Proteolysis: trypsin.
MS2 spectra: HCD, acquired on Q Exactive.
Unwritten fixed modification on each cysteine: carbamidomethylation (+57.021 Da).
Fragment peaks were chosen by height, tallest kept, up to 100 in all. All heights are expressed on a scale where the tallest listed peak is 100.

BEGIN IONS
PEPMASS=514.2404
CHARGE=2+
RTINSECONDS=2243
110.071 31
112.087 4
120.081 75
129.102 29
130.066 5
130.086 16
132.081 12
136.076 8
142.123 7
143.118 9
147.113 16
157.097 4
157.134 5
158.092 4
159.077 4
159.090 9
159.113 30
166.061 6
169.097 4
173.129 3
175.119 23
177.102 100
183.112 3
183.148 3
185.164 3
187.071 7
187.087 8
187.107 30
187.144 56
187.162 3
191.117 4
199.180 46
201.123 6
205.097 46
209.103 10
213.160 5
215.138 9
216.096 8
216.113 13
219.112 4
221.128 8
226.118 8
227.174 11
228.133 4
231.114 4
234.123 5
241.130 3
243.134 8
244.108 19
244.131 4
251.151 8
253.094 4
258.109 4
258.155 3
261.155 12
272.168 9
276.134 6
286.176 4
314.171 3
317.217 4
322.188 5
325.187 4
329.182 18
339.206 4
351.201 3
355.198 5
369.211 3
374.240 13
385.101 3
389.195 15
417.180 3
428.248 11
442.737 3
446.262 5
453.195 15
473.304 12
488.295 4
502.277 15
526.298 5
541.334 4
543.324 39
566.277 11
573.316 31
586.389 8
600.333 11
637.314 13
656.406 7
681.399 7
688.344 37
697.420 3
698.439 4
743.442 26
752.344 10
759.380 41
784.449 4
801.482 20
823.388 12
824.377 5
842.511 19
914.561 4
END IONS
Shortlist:
- GFADAIMM(ox)R (uncertain)
- GFADAIM(ox)MR (uncertain)
Too few site-determining ions to place the modification firmly.
Precursor neutral mass: 1026.466 Da
Peak labels for the leading candidate: 112.087 is Imm-R-NH3, 120.081 is Imm-F, 158.092 is y1-NH3, 175.119 is y1, 177.102 is a2, 187.087 is b2-H2O, 205.097 is b2, 258.109 is internal ADA, 258.155 is y2-CH4SO, 276.134 is b3, 389.195 is y3-CH4SO, 453.195 is y3, 502.277 is y4-CH4SO, 566.277 is y4, 573.316 is y5-CH4SO, 637.314 is y5, 688.344 is y6-CH4SO, 752.344 is y6, 759.380 is y7-CH4SO